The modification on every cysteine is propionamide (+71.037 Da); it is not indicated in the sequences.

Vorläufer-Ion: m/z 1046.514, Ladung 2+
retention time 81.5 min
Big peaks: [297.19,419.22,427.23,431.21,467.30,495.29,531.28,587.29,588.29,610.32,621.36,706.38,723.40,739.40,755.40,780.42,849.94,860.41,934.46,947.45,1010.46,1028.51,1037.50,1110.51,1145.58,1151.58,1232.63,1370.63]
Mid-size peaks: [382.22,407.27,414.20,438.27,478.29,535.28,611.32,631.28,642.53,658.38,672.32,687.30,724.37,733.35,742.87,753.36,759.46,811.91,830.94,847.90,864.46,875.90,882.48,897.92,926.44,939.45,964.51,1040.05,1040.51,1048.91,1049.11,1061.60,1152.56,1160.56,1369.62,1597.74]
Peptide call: GPAVGIDLGTTYSCVGVFQH
Conf.: 0.99
PTMs: only the fixed ones
Chemical formula: C93H142N24O29S
Bond coverage: 9 of 19
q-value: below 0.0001
Protein match: Heat shock cognate 71 kDa protein (HSPA8, P11142)
Residues: 4-23
Measured neutral mass: 2091.013 Da
Specificity: one end was not made by the enzyme
Fragment matches: 431.21 is y3; 438.27 is internal PAVGI; 467.30 is a6; 495.29 is b6; 587.29 is y5; 610.32 is b7; 723.40 is b8; 733.35 is y13-NH3++; 780.42 is b9; 860.41 is y7; 947.45 is y8; 964.51 is b11-H2O; 1037.50 is precursor-H2O++; 1110.51 is y9; 1145.58 is b12; 1232.63 is b13; 1369.62 is y12; 1370.63 is y12 M+1; 1597.74 is y14

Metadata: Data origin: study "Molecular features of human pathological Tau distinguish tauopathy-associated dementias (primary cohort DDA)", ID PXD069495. Species sampled: Homo sapiens. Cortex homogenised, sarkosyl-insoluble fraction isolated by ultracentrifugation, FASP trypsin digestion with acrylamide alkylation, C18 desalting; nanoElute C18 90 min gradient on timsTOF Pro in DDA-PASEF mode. Recorded for this sample: material: cerebral cortex; clinical group: chronic traumatic encephalopathy; extract: sarkosyl-insoluble fraction. Digestion: trypsin. What were the spectra measured on? timsTOF Pro.